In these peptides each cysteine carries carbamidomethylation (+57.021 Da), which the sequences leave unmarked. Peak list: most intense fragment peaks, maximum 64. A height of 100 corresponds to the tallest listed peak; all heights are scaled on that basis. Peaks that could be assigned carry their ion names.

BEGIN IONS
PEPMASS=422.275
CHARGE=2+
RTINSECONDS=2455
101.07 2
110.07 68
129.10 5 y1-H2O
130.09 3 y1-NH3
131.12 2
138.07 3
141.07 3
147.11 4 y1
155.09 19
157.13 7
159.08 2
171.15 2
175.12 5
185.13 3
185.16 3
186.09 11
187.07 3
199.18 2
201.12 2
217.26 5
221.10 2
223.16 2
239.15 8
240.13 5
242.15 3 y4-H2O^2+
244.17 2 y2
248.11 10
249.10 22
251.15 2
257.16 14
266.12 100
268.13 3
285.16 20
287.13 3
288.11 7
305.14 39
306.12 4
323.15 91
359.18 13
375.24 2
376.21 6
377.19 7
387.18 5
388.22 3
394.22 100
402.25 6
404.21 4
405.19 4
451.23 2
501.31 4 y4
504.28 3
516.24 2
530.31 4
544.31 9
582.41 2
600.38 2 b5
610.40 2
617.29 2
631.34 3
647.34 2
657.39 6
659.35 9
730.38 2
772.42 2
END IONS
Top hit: TLKTRPK [90%]
Mods: none; Elemental formula: C37H70N12O10; Explained intensity: 3%; Bond coverage: 3 of 6; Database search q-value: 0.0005; Source protein: Receptor expression-enhancing protein 2 (REEP2, Q9BRK0); Position in protein: 236-242; Protein's organism: Homo sapiens

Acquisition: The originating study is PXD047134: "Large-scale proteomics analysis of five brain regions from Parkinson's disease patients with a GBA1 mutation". The specimen is from Homo sapiens. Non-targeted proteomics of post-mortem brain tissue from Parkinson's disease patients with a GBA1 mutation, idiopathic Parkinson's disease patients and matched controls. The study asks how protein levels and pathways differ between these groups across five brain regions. The sample: material: brain tissue; clinical group: idiopathic Parkinson's disease. Proteins were proteolysed with trypsin. Fragmentation by HCD; spectra measured on Q Exactive HF.